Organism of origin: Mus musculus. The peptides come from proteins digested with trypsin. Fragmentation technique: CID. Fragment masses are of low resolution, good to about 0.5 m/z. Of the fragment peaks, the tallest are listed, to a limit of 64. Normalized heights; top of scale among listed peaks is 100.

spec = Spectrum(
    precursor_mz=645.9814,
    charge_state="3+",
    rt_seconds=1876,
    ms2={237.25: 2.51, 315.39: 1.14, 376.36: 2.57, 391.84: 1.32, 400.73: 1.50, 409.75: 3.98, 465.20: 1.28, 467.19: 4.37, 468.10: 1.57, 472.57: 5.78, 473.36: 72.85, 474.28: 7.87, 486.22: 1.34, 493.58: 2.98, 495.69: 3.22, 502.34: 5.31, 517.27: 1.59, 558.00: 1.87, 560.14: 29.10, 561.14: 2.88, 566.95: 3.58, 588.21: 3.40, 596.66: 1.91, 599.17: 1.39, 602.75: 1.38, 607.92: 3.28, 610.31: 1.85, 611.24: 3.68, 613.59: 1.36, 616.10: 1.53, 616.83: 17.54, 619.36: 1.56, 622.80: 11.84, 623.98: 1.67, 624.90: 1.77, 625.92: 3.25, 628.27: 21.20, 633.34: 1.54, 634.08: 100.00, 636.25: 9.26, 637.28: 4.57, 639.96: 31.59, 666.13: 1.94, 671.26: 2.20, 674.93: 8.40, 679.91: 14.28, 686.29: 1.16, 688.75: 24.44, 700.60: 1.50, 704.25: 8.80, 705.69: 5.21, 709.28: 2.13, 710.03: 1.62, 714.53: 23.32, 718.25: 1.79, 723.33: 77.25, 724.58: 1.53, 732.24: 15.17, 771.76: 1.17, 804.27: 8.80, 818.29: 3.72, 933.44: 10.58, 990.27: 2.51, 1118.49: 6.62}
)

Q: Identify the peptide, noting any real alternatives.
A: [TMT6plex]-GDDASEEGQNGSSPK[TMT6plex], 99%

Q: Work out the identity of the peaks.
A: {"b13-H2O++": 723.33, "y2+": 473.36, "parent-H2O+++": 639.96, "y3+ or b9++": 560.14, "b12++": 688.75, "b10++": 616.83, "b13++": 732.24, "b12-H2O++": 679.91, "y10-NH3++ or y10-H2O++": 622.80, "b7+": 933.44, "b11-H2O++": 636.25, "y5+": 704.25, "b6+": 804.27, "y11++": 674.93, "y2+ 13C": 474.28, "b9+": 1118.49, "y8++": 502.34, "b7++": 467.19, "y6++": 409.75, "y6+": 818.29, "y9++": 566.95, "b4+": 588.21, "b10-H2O++": 607.92, "b8++": 495.69, "y1+": 376.36, "b8+": 990.27, "y2++": 237.25}

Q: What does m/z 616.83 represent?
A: m/z 616.83, ion b10++, the first 10 residues (GDDASEEGQN), charge 2+.

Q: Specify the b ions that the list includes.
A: b4, b6, b7, b8, b9, b10, b12 and b13.

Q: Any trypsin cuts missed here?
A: No missed cleavages.